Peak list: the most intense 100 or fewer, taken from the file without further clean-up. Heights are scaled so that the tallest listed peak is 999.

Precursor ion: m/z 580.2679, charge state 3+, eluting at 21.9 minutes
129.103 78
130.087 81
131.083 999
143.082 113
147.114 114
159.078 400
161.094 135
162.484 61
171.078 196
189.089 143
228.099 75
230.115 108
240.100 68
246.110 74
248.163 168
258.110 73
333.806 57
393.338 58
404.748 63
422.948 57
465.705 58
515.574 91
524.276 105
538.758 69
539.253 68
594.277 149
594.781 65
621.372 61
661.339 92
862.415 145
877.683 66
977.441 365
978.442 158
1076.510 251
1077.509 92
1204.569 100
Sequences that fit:
#1 SASTSTQVDSNHFETK, probability 99%
Monoisotopic mass: 1737.7806 Da | Intensity explained: 82% | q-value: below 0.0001 | From protein: Neurobeachin isoform X1 (LOC113502961, A0A7E5WIJ5) | Measured neutral mass: 1737.782 Da | Order not shown by the fragments: S1-A2, T4-T6, S10-N11, F13-E14
Fragment matches: y1-18 129.103, y1-17 130.087, a2 131.083, y1 147.114, b2 159.078, internal ST-28 161.094, internal ST-18 171.078, internal ST 189.089, b3-18 228.099, internal TQ 230.115, b3 246.110, y2 248.163, y4 524.276, y9^2 538.758, y10-17^2 594.277, y10-17^2+i 594.781, y5 661.339, y7 862.415, y8 977.441, y8+i 978.442, y9 1076.510, y9+i 1077.509, y10 1204.569

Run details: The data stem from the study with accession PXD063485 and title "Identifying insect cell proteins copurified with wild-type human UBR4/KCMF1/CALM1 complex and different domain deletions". Organism(s): Trichoplusia ni. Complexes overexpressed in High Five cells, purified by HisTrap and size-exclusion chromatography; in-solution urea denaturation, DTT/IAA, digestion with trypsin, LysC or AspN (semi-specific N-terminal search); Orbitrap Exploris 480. Experimental condition: strain: High Five cells; material: purified recombinant human UBR4/KCMF1/CALM1 complex with copurified insect proteins; extract: HisTrap affinity and size-exclusion purification. Digested with trypsin. How were the spectra acquired? On Orbitrap Exploris 480, using HCD.